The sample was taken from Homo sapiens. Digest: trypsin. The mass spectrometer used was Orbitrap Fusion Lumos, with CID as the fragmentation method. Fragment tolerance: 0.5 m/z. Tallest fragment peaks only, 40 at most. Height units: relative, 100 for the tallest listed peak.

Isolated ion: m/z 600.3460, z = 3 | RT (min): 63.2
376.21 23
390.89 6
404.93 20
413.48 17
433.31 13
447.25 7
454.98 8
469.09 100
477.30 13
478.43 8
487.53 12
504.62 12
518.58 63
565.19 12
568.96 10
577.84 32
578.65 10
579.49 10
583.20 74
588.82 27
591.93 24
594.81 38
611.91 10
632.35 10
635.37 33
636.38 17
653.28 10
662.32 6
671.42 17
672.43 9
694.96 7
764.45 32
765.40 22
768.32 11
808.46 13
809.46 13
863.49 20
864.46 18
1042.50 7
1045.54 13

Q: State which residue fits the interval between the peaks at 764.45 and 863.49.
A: A gap of 99.04 fits valine (V), residue mass 99.07.

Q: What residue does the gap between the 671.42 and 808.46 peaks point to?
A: That is a gap of 137.04, so it matches histidine (H) (residue mass 137.06).

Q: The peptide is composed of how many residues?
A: It contains 12 residues.

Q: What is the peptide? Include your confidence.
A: [+229.1629]-LAWAHQVEGTTK[+229.1629] (0.99)

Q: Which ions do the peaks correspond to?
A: y1 (376.21) | y2 (477.30) | y4 (635.37) | y5 (764.45) | y6 (863.49) | y8^2 (565.19) | b4 (671.42) | b5 (808.46) | b5^2 (404.93) | b6^2 (469.09) | b7^2 (518.58) | b8^2 (583.20) | b10^2 (662.32) | y4 iso1 (636.38) | b4 iso1 (672.43)

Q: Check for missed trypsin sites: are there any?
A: Missed cleavages: none.

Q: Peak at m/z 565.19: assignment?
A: The identity of the m/z 565.19 peak is y8^2: the last 8 residues (HQVEGTTK), charge 2+.